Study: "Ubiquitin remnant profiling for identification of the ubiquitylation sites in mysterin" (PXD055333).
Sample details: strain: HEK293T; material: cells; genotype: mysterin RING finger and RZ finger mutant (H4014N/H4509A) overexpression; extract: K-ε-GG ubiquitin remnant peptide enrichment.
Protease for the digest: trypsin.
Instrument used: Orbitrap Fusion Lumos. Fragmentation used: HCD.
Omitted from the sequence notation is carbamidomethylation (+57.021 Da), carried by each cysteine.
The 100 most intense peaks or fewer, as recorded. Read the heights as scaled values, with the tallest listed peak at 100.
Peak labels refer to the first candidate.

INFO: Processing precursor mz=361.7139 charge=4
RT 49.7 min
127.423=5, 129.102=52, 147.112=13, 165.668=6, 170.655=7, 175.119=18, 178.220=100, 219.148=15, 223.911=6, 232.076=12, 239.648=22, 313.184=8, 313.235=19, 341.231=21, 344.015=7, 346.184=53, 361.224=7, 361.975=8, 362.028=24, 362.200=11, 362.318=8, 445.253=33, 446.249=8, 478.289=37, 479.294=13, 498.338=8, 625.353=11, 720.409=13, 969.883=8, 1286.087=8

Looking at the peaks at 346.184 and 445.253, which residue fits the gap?
Between the peaks lies a gap of 99.069, matching valine (V), for which the residue mass is 99.068.

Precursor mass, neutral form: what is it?
The expression (m/z − 1.00728) × 4 evaluates to 1442.826 Da.

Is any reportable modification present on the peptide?
No.

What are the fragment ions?
y1 = 175.119, y3 = 346.184, y4 = 445.253, y6 = 720.409, b3 = 341.231, b4 = 478.289, b4++ = 239.648, b5 = 625.353, b5++ = 313.184, a3 = 313.235, b4 iso1 = 479.294

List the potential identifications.
RALHFVFKVGNR (0.99)

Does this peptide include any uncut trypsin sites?
2 (after R1 and K8).

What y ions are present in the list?
y1, y3, y4 and y6.

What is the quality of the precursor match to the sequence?
With a calculated m/z of 361.7137, the error comes to +0.4 ppm.